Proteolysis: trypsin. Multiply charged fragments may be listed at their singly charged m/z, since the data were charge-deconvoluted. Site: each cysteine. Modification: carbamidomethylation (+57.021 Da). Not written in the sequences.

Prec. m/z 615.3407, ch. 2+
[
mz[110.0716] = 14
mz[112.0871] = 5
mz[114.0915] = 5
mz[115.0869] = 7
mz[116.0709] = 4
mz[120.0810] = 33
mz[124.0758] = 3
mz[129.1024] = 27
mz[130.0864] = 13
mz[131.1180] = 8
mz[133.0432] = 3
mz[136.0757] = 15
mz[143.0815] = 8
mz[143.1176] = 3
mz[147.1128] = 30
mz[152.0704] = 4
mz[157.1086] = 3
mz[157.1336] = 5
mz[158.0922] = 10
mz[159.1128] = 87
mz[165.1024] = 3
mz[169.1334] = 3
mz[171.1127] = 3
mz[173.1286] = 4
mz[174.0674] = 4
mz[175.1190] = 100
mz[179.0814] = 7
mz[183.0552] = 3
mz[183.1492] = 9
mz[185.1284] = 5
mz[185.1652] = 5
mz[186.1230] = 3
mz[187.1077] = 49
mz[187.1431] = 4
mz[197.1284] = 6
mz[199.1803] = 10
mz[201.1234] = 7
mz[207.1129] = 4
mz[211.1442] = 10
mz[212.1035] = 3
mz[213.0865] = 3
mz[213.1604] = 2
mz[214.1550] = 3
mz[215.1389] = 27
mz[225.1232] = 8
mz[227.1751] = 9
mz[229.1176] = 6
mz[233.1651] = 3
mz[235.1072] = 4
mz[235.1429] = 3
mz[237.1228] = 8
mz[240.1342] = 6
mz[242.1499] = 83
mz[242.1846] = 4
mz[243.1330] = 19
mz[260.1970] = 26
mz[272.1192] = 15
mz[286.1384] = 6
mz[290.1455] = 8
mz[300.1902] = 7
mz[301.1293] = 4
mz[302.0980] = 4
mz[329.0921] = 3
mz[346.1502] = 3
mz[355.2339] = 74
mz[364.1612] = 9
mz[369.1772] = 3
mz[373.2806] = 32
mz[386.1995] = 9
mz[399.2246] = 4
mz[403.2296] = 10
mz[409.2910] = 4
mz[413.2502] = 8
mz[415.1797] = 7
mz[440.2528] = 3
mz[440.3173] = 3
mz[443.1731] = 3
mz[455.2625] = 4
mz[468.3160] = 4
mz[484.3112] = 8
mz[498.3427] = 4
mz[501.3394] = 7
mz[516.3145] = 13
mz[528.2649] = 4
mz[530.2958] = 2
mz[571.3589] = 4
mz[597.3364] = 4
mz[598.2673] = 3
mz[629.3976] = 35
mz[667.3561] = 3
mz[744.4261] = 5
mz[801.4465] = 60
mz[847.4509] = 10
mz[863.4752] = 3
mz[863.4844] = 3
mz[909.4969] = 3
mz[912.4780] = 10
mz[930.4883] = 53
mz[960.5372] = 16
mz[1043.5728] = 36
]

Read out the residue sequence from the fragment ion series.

Precursor m/z = 615.3407, charge = 2+, neutral mass = 1228.667 Da.

Reading the y ions from the C-terminus, with water plus a proton (19.018) as the start:
y1 175.1190: +156.1012 = R
y2 290.1455: +115.0265 = D
y3 403.2296: +113.0841 = L/I
y4 516.3145: +113.0849 = L/I
y5 629.3976: +113.0831 = L/I
y6 744.4261: +115.0285 = D
y7 801.4465: +57.0204 = G
y8 930.4883: +129.0418 = E
y9 1043.5728: +113.0845 = L/I
Whole peptide (MH+) minus the last y ion: 186.10 = a gap, perhaps S + V

From the N-terminus, the b series, with one proton (1.007) as its origin:
b2 187.1077: +186.1004 = a gap, perhaps S + V
b3 300.1902: +113.0825 = L/I

Partial sequence: (186.1004 Da)LEGDLLLDR. L is written for L/I.

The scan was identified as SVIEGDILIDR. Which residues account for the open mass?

186.1004: SV, 186.100 by calculation
The peptide's calculated mass is 1228.666 Da.

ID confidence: confident
Fragment assignments: 175.1190 y1+, 290.1455 y2+, 403.2296 y3+, 516.3145 y4+, 629.3976 y5+, 744.4261 y6+, 801.4465 y7+, 930.4883 y8+, 1043.5728 y9+, 187.1077 b2+, 300.1902 b3+, 157.1086 y1-H2O+, 158.0922 y1-NH3+, 386.1995 y3-NH3+, 912.4780 y8-H2O+, 159.1128 a2+, 286.1384 internal GDI, 302.0980 internal EGD, 399.2246 internal VIEG, 415.1797 internal IEGD, 112.0871 imm(R-NH3)